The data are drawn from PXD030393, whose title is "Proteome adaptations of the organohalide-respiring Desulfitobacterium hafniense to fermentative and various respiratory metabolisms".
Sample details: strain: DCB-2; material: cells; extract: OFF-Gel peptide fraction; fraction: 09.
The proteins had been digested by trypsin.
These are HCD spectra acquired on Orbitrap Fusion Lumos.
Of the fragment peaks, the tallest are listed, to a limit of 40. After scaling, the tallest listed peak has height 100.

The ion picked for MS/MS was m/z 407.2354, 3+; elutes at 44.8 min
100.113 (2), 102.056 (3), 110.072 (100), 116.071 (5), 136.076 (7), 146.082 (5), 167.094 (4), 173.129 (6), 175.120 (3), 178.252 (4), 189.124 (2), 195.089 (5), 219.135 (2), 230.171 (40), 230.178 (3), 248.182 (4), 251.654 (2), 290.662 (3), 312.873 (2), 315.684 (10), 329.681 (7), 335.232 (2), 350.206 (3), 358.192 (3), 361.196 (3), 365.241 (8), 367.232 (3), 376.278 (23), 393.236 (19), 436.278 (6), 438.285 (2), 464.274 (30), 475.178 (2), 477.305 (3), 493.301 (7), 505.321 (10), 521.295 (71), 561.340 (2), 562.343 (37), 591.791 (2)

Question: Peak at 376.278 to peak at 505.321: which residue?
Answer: The peaks are 129.043 apart, matching glutamate (E) with residue mass 129.043.

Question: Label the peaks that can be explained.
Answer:
ion	m/z
E immonium	102.056
H immonium	110.072
Y immonium	136.076
internal GH-CO	167.094
internal GH	195.089
whole tag	230.171
b4²⁺	329.681
y4²⁺	350.206
b5²⁺	358.192
a1	365.241
y1	376.278
b1	393.236
a2	436.278
b2	464.274
a3	493.301
y2	505.321
b3	521.295
y3	562.343

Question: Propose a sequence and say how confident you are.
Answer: [+229.1629]-YAGHGEK[+229.1629], probability 99%

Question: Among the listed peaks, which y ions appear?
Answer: y1, y2, y3 and y4.

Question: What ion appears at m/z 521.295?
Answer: Peak at m/z 521.295, assigned b3: the first 3 residues (YAG), charge 1+.